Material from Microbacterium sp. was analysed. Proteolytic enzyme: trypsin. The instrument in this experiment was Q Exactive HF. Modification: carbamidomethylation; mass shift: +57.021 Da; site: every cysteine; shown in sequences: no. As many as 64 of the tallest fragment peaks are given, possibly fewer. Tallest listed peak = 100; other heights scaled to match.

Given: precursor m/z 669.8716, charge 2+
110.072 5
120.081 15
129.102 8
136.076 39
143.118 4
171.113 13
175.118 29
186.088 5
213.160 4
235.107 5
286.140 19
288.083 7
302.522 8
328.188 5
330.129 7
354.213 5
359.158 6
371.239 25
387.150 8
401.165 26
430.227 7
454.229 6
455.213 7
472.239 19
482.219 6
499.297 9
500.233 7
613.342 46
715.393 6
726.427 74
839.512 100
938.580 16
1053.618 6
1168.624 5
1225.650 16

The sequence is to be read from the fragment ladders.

The precursor ion at m/z 669.8716 carries charge 2+, so its neutral mass is 1337.729 Da.

y ladder (C-terminus first), start = water + proton (19.018):
y1 175.118: +156.100 = R
y3 371.239: +196.121 = a gap that fits P + V (order open)
y4 499.297: +128.058 = Q
y5 613.342: +114.045 = N
y6 726.427: +113.085 = L/I
y7 839.512: +113.085 = L/I
y8 938.580: +99.068 = V
y9 1053.618: +115.038 = D
y11 1225.650: +172.032 = a gap that fits D + G (order open)
From the final y ion to the whole peptide (MH+): 113.09 = L/I

b series, N-terminal residue first, counted from a proton (1.007):
b2 171.113: +170.106 = a gap that fits A + V, or G + L/I (order open)
b3 286.140: +115.027 = D
b4 401.165: +115.025 = D
b5 500.233: +99.068 = V

From b 171.113, y 1225.650 and the neutral mass: 57.02 = G

So far the sequence reads LGDDVLLNQ(196.121 Da)R, with masses in place of the unread parts. Read L as L or I.

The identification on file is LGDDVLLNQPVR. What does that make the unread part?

PV weighs 196.121, for the gap of 196.121.
Calculated mass 1337.730 Da; observed 1337.729 Da.

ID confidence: secure, 99%
Fragment annotation:
* 143.12 = a2
* 171.11 = b2
* 175.12 = y1
* 213.16 = VL internal
* 286.14 = b3
* 288.08 = GDD internal
* 328.19 = DVL internal
* 330.13 = DDV internal
* 354.21 = y3-NH3
* 371.24 = y3
* 387.15 = GDDV internal
* 401.17 = b4
* 472.24 = a5
* 482.22 = b5-H2O
* 499.30 = y4
* 500.23 = b5
* 613.34 = y5
* 726.43 = y6
* 839.51 = y7
* 938.58 = y8
* 1053.62 = y9
* 1168.62 = y10
* 1225.65 = y11